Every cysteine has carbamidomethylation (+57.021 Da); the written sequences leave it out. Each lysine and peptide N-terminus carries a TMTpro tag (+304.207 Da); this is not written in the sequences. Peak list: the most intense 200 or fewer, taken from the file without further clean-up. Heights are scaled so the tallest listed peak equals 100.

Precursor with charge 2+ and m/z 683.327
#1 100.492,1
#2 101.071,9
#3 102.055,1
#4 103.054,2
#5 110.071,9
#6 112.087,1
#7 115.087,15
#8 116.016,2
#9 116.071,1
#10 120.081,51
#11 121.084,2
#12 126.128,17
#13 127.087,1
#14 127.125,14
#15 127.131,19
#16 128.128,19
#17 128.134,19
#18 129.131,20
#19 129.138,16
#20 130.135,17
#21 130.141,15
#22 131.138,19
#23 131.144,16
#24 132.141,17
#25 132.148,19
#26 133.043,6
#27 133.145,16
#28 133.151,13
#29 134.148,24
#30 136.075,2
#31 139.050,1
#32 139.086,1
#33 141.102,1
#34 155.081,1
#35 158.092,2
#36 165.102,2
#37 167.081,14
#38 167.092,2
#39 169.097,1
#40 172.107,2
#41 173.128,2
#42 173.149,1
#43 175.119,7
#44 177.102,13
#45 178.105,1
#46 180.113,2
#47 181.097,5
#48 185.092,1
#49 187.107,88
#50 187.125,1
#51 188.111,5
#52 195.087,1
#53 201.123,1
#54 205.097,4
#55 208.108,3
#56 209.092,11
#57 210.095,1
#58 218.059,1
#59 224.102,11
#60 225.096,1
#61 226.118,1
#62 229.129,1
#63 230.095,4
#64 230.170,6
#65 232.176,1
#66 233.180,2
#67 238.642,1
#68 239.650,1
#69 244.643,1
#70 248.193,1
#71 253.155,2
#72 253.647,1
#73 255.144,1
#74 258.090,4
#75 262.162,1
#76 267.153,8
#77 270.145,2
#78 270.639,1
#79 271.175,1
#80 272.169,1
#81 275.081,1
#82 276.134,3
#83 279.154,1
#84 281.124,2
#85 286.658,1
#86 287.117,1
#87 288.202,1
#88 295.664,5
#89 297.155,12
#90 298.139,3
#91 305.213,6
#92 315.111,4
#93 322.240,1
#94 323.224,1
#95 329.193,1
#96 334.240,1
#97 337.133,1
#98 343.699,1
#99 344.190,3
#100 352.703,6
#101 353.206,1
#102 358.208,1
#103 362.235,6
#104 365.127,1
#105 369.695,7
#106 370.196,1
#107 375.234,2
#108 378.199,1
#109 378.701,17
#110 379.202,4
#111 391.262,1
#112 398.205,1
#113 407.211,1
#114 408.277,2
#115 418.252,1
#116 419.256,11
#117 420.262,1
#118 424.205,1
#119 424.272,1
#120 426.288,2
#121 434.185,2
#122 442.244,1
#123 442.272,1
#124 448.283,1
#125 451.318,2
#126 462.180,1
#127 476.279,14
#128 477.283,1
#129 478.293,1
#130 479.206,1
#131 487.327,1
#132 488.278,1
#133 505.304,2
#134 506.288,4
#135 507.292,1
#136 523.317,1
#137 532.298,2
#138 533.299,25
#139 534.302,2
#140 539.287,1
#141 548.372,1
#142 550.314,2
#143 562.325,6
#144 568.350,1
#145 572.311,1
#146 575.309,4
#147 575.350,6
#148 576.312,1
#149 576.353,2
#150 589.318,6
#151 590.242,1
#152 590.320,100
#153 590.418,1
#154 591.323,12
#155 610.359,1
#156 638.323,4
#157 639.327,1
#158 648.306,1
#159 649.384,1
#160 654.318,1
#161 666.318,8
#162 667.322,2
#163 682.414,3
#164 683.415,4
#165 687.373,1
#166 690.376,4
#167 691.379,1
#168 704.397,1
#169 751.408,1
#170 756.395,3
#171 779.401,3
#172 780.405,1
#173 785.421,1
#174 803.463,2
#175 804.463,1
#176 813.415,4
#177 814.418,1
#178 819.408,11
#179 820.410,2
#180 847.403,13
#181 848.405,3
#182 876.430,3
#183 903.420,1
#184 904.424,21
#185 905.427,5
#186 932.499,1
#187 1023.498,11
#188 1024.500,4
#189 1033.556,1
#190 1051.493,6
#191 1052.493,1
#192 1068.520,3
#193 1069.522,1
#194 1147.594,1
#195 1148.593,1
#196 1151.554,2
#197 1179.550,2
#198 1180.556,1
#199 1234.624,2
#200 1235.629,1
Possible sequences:
1. GGGGGPCGFQPA (prob. 90%)
Intensity explained: 71%
Backbone bonds with an ion: 10 of 11
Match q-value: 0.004
Source protein: Transcriptional regulator protein Pur-beta (PURB, Q96QR8)
Location: 11-22
Taxon: Homo sapiens
Fragment annotation: 590.32 is b5+, 187.11 is y2+, 120.08 is imm(F), 533.30 is b4+, 134.15 is reporter, 904.42 is b8+, 129.13 is reporter, 128.13 is reporter, 131.14 is reporter, 127.13 is reporter, 128.13 is reporter, 132.15 is reporter, 130.14 is reporter, 132.14 is reporter, 126.13 is reporter, 131.14 is reporter, 133.15 is reporter, 129.14 is reporter, 130.14 is reporter, 476.28 is b3+, 127.13 is reporter, 177.10 is internal-GF-CO, 847.40 is b7+, 133.15 is reporter, 297.16 is y3-H2O+, 591.32 is b5+ isotope, 819.41 is a7+, 419.26 is b2+, 1023.50 is a9+, 101.07 is imm(Q), 1051.49 is b9+, 562.33 is a5+, 305.21 is cleaved tag, 362.24 is b1+, 133.04 is imm(C(cam)), 905.43 is b8+ isotope, 188.11 is y2+ isotope, 205.10 is internal-GF, 315.11 is internal-GPC, 230.10 is internal-PC-CO, 258.09 is internal-PC, 1024.50 is a9+ isotope, 876.43 is a8+, 276.13 is internal-FQ, 298.14 is y3-NH3+, 848.41 is b7+ isotope, 534.30 is b4+ isotope, 1179.55 is b10+, 505.30 is a4+, 121.08 is imm(F) isotope, 820.41 is a7+ isotope, 1151.55 is a10+, 448.28 is a3+, 1052.49 is b9+ isotope, 155.08 is internal-GP, 218.06 is internal-CG, 391.26 is a2+, 590.24 is internal-PCGFQ, 462.18 is internal-PCGF, 477.28 is b3+ isotope, 127.09 is internal-GP-CO, 365.13 is internal-CGF, 420.26 is b2+ isotope, 572.31 is b5-H2O+, 1180.56 is b10+ isotope, 226.12 is internal-QP, 687.37 is b6+, 178.11 is internal-GF-CO isotope, 334.24 is a1+, 169.10 is y2-H2O+

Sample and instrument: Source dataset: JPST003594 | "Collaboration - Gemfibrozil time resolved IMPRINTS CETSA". organism=Homo sapiens. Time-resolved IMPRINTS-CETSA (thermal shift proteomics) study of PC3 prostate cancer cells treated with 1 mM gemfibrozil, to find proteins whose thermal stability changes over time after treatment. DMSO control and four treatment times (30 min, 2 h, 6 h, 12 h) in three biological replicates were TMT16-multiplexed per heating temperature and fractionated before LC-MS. Experimental condition: strain: PC3; fraction: 5. Digested with trypsin. MS/MS on Q Exactive, fragmentation by HCD.